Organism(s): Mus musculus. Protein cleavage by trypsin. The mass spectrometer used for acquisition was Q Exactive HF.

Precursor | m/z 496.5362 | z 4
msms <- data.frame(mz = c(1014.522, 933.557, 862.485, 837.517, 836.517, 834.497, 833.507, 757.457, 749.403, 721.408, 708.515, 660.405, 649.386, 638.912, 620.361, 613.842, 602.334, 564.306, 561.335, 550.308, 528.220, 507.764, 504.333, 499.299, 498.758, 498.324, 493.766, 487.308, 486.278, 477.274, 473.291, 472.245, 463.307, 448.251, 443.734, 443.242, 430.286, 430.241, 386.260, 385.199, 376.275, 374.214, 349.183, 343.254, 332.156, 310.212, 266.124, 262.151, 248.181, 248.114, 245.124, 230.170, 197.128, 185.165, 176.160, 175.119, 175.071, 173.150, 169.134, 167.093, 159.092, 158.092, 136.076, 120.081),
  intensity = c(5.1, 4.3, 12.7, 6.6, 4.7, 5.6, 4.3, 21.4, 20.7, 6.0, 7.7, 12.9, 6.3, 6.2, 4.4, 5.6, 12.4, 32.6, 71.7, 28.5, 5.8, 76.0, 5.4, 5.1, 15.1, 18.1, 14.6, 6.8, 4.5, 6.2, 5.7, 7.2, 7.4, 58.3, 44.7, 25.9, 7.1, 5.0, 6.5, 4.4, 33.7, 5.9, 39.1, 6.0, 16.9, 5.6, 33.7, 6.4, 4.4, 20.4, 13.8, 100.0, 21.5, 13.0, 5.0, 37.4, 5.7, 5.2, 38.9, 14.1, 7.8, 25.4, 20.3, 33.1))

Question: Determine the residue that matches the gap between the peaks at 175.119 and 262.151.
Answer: Gap 87.032: serine (S), residue mass 87.032.

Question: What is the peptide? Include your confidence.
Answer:
- AGHFDK[TMT6plex]EIVPVLVSSR (99%)

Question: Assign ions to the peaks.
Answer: 120.081 immonium F, 158.092 y1-NH3, 169.134 VP-CO internal, 175.071 SS internal, 175.119 y1, 197.128 VP internal, 230.170 cleaved tag, 245.124 y2-NH3, 248.114 b3-H2O, 262.151 y2, 266.124 b3, 310.212 IVP internal, 332.156 y3-NH3, 349.183 y3, 430.241 y4-H2O, 443.242 b6++, 448.251 y4, 473.291 DK[TMT6plex] internal, 487.308 K[TMT6plex]E internal, 498.758 b7-H2O++, 507.764 b7++, 528.220 b5, 561.335 y5, 564.306 b8++, 602.334 DK[TMT6plex]E internal, 613.842 b9++, 620.361 FDK[TMT6plex] internal, 660.405 y6, 749.403 FDK[TMT6plex]E internal, 757.457 y7, 1014.522 b7

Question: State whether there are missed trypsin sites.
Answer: After K6; 1 in total.

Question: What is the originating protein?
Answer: Acetyl-CoA acetyltransferase, cytosolic (Acat2, Q8CAY6), residues 195 to 210; it is shared, with other genes numbering 1.

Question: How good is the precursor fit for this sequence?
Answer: Error in ppm: +0.2 (calculated m/z 496.5361).